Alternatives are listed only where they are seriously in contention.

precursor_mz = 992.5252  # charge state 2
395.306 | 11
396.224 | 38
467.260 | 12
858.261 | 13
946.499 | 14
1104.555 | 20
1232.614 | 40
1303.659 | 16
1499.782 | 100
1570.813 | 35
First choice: AAATVAPVAGAASSGVSQAELR [0.90]
Chemical formula: C83H142N26O30
Precursor mass error: -1.3 ppm
Intensity explained: 92%
Cleavages seen: 6 of 21
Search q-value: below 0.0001
Protein's organism: Chlamydomonas reinhardtii
Measured neutral mass: 1983.036 Da
Order not fixed by the main ion series: A1-V5, P7-V8, G10-A11, A12-S13, S14-R22
Peak labels:
1499.782	y16
1232.614	y13
396.224	b5-18
1570.813	y17
1104.555	y11
1303.659	y14
946.499	y9
467.260	b6-18

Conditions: The sample is from Chlamydomonas reinhardtii. Enzyme used for proteolysis: trypsin. The peptides were measured on Orbitrap Fusion.